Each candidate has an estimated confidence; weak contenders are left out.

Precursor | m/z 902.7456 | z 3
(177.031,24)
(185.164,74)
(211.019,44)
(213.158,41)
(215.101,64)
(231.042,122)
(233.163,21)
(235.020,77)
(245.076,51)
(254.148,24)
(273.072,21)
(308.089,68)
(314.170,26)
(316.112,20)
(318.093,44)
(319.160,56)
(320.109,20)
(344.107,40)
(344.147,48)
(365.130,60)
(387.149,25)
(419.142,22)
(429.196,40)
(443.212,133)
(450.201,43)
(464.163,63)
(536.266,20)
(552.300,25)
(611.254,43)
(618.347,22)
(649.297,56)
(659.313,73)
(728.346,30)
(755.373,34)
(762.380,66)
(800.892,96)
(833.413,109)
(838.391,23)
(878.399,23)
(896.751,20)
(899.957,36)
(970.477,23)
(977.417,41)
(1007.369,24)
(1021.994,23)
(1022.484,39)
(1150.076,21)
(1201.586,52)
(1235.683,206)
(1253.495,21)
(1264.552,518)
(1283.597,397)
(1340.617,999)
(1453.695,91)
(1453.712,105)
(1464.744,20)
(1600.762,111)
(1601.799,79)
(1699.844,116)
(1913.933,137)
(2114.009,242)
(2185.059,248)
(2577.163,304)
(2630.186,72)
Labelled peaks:
y3 +GDK	319.160
y4 +M	450.201
y6 +QA	649.297
y7 +I	762.380
y8 +A	833.413
y9 +H	970.477
y10^2+ +T	536.266
y12 +PD	1283.597
y13 +G	1340.617
y14 +I	1453.712
y15 +F	1600.762
y15^2+	800.892
y16 +V	1699.844
y17^2+ +V	899.957
y18 +D	1913.933
y19^2+ +E	1021.994
y20 +A	2114.009
y21 +A	2185.059
b7	1007.369
p-H2O^3+	896.751
int DV	215.101
int ED	245.076
int DVV	314.170
int AED	316.112
int EDV	344.147
int AAED	387.149
int EDVV	443.212
Candidate: C(gsh)LAAEDVVFIGPDTHAIQAMGDK, probable, 85%
Molecular formula: C114H180N30O40S3; Mass error: +0.5 ppm; Intensity explained: 56%; Source protein: Propionyl-CoA carboxylase alpha chain, mitochondrial (PCCA, P05165); Taxon: Homo sapiens

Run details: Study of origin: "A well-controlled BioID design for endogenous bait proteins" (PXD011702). This sample is of Homo sapiens origin. Cleaved with trypsin. Acquisition instrument: Q Exactive. Where isotope peaks gave a fragment's charge, it was converted to its singly charged m/z.